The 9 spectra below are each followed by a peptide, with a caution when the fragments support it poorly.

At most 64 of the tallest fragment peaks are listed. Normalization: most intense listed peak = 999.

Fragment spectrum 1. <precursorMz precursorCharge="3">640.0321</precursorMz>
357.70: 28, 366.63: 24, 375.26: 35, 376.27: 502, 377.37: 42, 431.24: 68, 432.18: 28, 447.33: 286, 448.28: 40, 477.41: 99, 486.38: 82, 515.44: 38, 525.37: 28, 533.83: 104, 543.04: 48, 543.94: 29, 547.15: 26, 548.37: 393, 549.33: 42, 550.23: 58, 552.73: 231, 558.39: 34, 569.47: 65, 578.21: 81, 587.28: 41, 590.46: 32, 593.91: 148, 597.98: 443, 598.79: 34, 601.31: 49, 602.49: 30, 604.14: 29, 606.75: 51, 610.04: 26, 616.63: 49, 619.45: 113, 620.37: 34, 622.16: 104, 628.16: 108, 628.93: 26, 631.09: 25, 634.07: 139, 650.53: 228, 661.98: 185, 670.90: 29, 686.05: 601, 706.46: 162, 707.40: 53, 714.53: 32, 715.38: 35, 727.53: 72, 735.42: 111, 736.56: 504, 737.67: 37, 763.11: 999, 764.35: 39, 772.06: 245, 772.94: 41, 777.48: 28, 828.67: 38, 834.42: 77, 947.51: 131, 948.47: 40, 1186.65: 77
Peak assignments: y1 376.27 | y1 iso1 377.37 | b3 431.24 | b3 iso1 432.18 | y2 447.33 | y2 iso1 448.28 | y8-H2O 2+ 477.41 | y8 2+ 486.38 | y9-H2O 2+ 533.83 | y9 2+ 543.04 | y3 548.37 | b10 2+ 558.39 | b4 578.21 | b11 2+ 593.91 | y11-H2O 2+ 597.98 | y4 619.45 | y4 iso1 620.37 | precursor-H2O 3+ 634.07 | b12 2+ 650.53 | y12-H2O 2+ 661.98 | y12 2+ 670.90 | b13 2+ 686.05 | b5 706.46 | b5 iso1 707.40 | y5-H2O 714.53 | a6 or y13-H2O 2+ 735.42 | b14 2+ 736.56 | b15-H2O 2+ 763.11 | b15 2+ 772.06 | b7 834.42 | b8 947.51 | b8 iso1 948.47 | b11 1186.65
Sequences that fit:
1) MLWFQGAIPAAIATAK[TMT6plex] (0.99)

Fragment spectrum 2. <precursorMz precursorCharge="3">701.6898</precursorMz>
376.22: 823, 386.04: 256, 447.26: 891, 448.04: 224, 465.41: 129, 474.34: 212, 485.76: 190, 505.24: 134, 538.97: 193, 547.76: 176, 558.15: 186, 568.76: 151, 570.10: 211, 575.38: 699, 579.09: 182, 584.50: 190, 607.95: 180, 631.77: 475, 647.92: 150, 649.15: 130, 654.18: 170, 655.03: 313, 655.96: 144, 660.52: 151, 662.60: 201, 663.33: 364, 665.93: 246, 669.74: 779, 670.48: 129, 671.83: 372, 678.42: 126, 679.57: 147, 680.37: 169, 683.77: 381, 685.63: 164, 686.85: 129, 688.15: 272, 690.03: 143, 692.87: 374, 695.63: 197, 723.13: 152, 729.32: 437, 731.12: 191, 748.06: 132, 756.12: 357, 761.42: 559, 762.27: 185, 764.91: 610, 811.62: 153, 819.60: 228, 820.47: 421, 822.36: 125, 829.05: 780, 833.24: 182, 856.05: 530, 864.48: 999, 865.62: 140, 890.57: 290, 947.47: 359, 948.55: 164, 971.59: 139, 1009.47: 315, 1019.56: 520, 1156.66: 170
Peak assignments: y1 376.22 | y2 447.26 | y7 2+ 474.34 | b6 2+ 505.24 | y8 2+ 547.76 | y3 575.38 | b7 2+ 579.09 | b9 2+ 671.83 | precursor-H2O 3+ 695.63 | y5 761.42 | y5 iso1 762.27 | b11 2+ 764.91 | b12 2+ 829.05 | b13 2+ 864.48 | y6 890.57 | y7 947.47 | y7 iso1 948.55 | b6 1009.47 | b7 1156.66
Sequences that fit:
1) YK[TMT6plex]DMNQFGEGEQAK[TMT6plex] (0.99)

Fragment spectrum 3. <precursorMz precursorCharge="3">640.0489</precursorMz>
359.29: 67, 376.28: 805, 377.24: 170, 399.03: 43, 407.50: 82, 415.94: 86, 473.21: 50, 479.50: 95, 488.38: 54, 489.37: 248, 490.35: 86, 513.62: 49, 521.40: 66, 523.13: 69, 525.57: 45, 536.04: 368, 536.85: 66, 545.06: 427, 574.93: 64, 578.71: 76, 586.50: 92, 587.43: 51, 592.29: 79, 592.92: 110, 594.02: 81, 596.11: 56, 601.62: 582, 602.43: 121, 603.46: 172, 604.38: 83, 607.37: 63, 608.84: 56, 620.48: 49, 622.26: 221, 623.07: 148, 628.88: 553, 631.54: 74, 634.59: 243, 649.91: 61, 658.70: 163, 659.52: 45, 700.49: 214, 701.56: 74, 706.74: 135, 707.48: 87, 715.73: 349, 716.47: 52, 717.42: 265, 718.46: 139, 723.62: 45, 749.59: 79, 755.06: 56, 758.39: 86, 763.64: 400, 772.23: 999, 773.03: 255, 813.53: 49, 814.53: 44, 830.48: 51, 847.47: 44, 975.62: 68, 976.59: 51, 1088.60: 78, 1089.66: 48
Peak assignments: y1 376.28 | y1 iso1 377.24 | y5 2+ 415.94 | b10-H2O 2+ 479.50 | b10 2+ 488.38 | y2 489.37 | y2 iso1 490.35 | b11-H2O 2+ 536.04 | b11 2+ 545.06 | b12 2+ 601.62 | y3 603.46 | y3 iso1 604.38 | b13 2+ 658.70 | y4-NH3 700.49 | y4-NH3 iso1 701.56 | b14-H2O 2+ or b14-NH3 2+ 706.74 | b14 2+ 715.73 | y4 717.42 | y4 iso1 718.46 | b15 2+ 772.23 | y5-NH3 813.53 | y5 830.48 | b10 975.62 | b10 iso1 976.59 | b11 1088.60 | b11 iso1 1089.66
Sequences that fit:
1) AIGPHDVLATLLNNLK[TMT6plex] (0.90)

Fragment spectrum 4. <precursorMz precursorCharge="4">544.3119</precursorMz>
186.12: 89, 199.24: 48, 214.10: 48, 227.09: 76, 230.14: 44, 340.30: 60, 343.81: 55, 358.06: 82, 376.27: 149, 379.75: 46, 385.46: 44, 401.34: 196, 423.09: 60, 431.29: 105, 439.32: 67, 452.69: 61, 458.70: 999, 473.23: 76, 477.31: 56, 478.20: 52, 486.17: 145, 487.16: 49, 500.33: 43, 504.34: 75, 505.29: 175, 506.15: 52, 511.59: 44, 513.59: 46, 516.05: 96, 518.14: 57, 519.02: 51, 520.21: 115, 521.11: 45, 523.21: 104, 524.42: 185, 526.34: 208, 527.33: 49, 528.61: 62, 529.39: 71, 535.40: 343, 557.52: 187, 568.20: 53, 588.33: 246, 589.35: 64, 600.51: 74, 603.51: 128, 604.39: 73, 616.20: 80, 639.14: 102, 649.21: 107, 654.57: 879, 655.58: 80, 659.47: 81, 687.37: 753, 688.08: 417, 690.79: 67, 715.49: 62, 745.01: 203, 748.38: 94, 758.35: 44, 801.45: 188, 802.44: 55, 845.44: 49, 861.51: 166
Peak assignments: a2 186.12 | b2 214.10 | y1 376.27 | b5 2+ 401.34 | y8 3+ 458.70 | b9 3+ 486.17 | y2 505.29 | y2 iso1 506.15 | b10 3+ 524.42 | b11 3+ 557.52 | y6 2+ 603.51 | y10 3+ 616.20 | y7 2+ 639.14 | y11 3+ 654.57 | y8 2+ 687.37 | y9 2+ 745.01 | b5 801.45 | b5 iso1 802.44
Sequences that fit:
1) NVDK[TMT6plex]DPAK[TMT6plex]EDVEK[TMT6plex] (0.99)

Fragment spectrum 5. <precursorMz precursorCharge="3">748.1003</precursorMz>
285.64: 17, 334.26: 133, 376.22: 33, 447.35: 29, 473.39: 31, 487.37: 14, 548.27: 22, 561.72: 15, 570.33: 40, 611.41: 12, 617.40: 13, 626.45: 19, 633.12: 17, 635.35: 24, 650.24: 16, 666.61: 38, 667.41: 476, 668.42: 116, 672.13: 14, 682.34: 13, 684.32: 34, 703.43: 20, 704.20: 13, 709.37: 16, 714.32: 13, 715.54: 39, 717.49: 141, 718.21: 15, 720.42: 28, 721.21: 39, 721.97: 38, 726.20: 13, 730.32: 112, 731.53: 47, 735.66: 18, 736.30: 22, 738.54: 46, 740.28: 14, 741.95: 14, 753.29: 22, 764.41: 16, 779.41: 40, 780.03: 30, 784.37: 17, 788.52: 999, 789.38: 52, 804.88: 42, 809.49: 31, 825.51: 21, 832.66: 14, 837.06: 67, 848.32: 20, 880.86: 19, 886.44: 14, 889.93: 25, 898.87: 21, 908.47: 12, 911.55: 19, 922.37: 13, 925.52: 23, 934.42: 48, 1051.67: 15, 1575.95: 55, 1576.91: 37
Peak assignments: y4 2+ 334.26 | y1 376.22 | y2 473.39 | y9 2+ 548.27 | y3 570.33 | y4 667.41 | y4 iso1 668.42 | b12 2+ 717.49 | y5-H2O 720.42 | y5 738.54 | b14-H2O 2+ 779.41 | b14 2+ 788.52 | y6 809.49 | b6 825.51 | b15 2+ 837.06 | b14 1575.95 | b14 iso1 1576.91
Sequences that fit:
1) LK[TMT6plex]PEGAPEPEGVAAPPPK[TMT6plex] (0.99)

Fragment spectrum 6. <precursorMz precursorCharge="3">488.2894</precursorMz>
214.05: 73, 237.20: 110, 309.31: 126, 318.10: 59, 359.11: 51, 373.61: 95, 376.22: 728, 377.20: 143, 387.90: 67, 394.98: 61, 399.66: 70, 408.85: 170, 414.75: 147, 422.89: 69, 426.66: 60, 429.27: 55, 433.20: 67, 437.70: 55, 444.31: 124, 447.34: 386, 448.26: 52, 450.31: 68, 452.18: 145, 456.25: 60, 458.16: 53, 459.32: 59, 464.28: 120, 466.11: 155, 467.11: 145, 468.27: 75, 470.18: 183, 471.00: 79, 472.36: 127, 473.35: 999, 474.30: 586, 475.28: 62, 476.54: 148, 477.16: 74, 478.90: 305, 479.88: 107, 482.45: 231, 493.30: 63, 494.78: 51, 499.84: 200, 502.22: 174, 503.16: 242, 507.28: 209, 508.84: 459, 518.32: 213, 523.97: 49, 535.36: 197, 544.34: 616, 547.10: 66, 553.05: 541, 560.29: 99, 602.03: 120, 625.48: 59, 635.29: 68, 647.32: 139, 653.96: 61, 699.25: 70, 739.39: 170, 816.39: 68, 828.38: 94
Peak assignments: y5 2+ 373.61 | y1 376.22 | y1 iso1 377.20 | b5 2+ 408.85 | y2 447.34 | y2 iso1 448.26 | b2 459.32 | b6-H2O 2+ 464.28 | b6 2+ 473.35 | precursor-H2O 3+ 482.45 | b7-H2O 2+ 499.84 | y7 2+ 503.16 | b7 2+ 508.84 | y3 518.32 | b8-H2O 2+ 535.36 | b8 2+ 544.34 | a3 560.29 | y4 647.32 | b5 816.39
Sequences that fit:
1) TK[TMT6plex]EEVEAAK[TMT6plex] (0.98)

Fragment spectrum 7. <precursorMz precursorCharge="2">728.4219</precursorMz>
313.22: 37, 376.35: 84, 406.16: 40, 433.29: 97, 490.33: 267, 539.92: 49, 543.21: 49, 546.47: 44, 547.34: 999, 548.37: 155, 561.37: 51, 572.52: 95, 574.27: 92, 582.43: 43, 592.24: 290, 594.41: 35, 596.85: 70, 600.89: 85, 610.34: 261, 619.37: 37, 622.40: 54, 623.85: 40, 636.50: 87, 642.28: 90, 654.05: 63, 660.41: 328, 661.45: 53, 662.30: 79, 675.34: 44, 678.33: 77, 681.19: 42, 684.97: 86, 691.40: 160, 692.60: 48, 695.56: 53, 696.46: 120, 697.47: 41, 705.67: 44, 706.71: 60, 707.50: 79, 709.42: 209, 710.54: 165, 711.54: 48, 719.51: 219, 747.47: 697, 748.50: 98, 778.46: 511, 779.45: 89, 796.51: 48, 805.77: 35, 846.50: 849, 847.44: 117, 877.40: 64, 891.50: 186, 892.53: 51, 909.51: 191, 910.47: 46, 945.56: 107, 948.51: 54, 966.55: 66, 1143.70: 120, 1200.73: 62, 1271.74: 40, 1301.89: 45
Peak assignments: b4 313.22 | y1 376.35 | y2 433.29 | y3 490.33 | y4 547.34 | y4 iso1 548.37 | y10 2+ 572.52 | b7-H2O 592.24 | y11 2+ 600.89 | b7 610.34 | y12 2+ 636.50 | y5 660.41 | y5 iso1 661.45 | y13 2+ 684.97 | b8-H2O 691.40 | b8-H2O iso1 692.60 | b8 709.42 | precursor-H2O 2+ 719.51 | y6 747.47 | y6 iso1 748.50 | b9-H2O 778.46 | b9-H2O iso1 779.45 | b9 796.51 | y7 846.50 | y7 iso1 847.44 | b10-H2O 891.50 | b10 909.51 | b10 iso1 910.47 | y8 945.56 | b11-H2O 948.51 | b11 966.55 | y10 1143.70 | y11 1200.73 | y12 1271.74
Sequences that fit:
1) SPAGPTVVSIGGGK[TMT6plex] (0.99)

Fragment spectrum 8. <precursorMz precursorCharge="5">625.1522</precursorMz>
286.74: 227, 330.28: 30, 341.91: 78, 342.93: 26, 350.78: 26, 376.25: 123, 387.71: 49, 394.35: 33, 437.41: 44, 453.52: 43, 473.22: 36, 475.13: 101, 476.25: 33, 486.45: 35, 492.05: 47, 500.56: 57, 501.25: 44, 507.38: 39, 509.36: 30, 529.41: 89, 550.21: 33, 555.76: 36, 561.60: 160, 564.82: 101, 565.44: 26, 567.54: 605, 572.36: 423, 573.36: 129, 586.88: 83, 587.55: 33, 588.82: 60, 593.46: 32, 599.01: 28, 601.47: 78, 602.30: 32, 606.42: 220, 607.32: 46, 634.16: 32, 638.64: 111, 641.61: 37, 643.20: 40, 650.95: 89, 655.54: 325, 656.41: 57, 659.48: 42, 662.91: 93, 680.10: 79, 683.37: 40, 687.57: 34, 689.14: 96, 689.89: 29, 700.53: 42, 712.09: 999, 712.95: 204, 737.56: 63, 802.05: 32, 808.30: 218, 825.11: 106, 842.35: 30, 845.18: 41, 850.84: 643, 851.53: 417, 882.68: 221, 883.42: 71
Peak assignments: y3 2+ 286.74 | y1 376.25 | y2 or b10 3+ 475.13 | y5 2+ 529.41 | y10 3+ 567.54 | y3 572.36 | y3 iso1 573.36 | y6 2+ 586.88 | b14 3+ 650.95 | b9 2+ 655.54 | b15 3+ 689.14 | y4 700.53 | b10 2+ 712.09 | b16 3+ 808.30 | b12 2+ 825.11 | y10 2+ or b17 3+ 850.84 | b13 2+ 882.68
Sequences that fit:
1) IK[TMT6plex]PHLM[Oxidation]SQELPEDWDK[TMT6plex]QPVK[TMT6plex] (0.99)

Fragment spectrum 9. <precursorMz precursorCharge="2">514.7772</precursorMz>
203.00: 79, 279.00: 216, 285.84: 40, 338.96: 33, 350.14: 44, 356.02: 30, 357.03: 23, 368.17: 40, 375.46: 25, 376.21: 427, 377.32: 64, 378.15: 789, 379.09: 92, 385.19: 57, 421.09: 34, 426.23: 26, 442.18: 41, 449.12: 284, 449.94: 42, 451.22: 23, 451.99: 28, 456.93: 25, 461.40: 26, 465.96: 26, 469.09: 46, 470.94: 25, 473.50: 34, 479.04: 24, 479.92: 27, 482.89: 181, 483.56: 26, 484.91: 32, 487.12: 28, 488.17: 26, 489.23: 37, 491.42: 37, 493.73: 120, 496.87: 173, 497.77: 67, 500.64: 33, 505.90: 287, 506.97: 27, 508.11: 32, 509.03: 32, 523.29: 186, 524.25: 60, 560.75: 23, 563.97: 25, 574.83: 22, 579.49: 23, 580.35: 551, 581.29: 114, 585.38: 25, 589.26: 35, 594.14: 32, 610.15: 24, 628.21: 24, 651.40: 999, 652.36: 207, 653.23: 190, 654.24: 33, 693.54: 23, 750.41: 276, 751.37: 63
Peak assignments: b2 279.00 | a3 350.14 | y1 376.21 | y1 iso1 377.32 | b3 378.15 | b3 iso1 379.09 | b4 449.12 | b4 iso1 449.94 | precursor-H2O 2+ 505.90 | y2 523.29 | y2 iso1 524.25 | y3 580.35 | y3 iso1 581.29 | y4 651.40 | y4 iso1 652.36 | b6 653.23 | b6 iso1 654.24 | y5 750.41 | y5 iso1 751.37
Sequences that fit:
1) M[Oxidation]MVAGFK[TMT6plex] (0.70)
2) MM[Oxidation]VAGFK[TMT6plex] (0.30)

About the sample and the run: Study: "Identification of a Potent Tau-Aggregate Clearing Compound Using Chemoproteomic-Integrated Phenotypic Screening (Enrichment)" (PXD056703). Biological source: Homo sapiens. The sample: strain: SH-SY5Y; material: cell lysate; extract: streptavidin enrichment of probe-labelled proteins. Digestion of the proteins employed trypsin. Fragment spectra were generated by CID and measured on Orbitrap Fusion Lumos. Expect fragment mass errors of up to 0.5 m/z.